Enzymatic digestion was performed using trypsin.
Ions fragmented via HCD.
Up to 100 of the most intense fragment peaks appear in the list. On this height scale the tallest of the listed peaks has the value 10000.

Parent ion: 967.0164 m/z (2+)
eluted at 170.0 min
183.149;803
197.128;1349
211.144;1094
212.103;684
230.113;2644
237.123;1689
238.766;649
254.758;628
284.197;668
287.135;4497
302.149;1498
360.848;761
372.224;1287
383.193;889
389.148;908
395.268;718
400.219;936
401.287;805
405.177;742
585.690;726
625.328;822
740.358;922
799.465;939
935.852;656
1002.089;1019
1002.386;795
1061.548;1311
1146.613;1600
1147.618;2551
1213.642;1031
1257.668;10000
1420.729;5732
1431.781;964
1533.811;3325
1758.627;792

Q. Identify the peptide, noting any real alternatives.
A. TQGIIYPVMMATPELIR (confident, 99%)

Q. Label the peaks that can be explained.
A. 1257.668 [y11], 1420.729 [y12], 287.135 [b3], 1533.811 [y13], 230.113 [b2], 197.128 [int. PV], 1061.548 [y9], 372.224 [a4], 799.465 [y7], 400.219 [b4], 383.193 [b4-NH3], 401.287 [y3], 212.103 [b2-H2O], 284.197 [int. GII]